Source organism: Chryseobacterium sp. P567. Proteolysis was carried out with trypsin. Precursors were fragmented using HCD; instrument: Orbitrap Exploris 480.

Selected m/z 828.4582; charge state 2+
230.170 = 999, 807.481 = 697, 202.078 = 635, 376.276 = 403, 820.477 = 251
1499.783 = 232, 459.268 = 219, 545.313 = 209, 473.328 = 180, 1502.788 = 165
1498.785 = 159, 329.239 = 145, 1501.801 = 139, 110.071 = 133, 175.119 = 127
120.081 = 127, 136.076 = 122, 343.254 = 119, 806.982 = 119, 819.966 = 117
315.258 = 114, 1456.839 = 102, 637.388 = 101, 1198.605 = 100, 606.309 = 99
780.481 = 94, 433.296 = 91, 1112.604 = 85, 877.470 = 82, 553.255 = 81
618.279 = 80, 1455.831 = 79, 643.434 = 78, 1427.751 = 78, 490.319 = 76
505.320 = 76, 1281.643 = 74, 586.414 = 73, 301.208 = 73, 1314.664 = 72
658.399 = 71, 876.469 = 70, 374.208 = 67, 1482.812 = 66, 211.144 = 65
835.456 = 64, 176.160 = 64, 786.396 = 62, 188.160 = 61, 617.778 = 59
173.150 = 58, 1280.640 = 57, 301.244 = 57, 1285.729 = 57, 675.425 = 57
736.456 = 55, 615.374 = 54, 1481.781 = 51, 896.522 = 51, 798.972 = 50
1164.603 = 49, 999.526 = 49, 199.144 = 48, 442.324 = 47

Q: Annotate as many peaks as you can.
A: y1 = 376.28, y2 = 505.32, y4 = 675.43, y5 = 835.46, b1 = 343.25, b3 = 545.31, b4 = 658.40, b9 = 1280.64, a1 = 315.26, imm(Y) = 136.08, intact tag = 230.17, b9 M+1 = 1281.64

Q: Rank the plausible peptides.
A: [+229.1629]-LSDLYC[+57.0215]GLEK[+229.1629]
Reliability: 0.99

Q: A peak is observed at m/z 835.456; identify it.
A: The identity of the m/z 835.456 peak is y5: the last 5 residues (CGLEK), charge 1+.

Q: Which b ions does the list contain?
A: b1, b3, b4 and b9.

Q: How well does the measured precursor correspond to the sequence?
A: We calculate m/z 828.4576, so the error is +0.8 ppm.

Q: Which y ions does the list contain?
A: y1, y2, y4 and y5.